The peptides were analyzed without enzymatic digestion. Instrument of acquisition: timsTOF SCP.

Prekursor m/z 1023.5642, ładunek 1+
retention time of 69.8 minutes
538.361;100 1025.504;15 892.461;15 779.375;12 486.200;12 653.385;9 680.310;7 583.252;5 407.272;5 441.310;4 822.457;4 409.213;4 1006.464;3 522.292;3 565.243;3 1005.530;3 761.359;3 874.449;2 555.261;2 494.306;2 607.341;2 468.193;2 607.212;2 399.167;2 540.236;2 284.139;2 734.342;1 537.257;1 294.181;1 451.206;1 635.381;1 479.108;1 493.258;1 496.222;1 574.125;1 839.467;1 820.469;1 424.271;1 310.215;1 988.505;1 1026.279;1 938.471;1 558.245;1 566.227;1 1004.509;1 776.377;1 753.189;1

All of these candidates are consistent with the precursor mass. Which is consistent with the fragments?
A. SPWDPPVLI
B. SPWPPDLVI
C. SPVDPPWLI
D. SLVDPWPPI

Answer: A

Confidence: confident
Peak annotations: y4 at 441.310 | y5 at 538.361 | y6 at 653.385 | y7 at 839.467 | b4 at 486.200 | b5 at 583.252 | b6 at 680.310 | b7 at 779.375 | b8 at 892.461 | y6-H2O at 635.381 | b4-H2O at 468.193 | b5-H2O at 565.243 | b7-H2O at 761.359 | b8-H2O at 874.449 | a5 at 555.261 | internal PW at 284.139 | internal PPV at 294.181 | internal PVL at 310.215 | internal PWD at 399.167 | internal PPVL at 407.272 | internal DPPV at 409.213 | internal PWDP at 496.222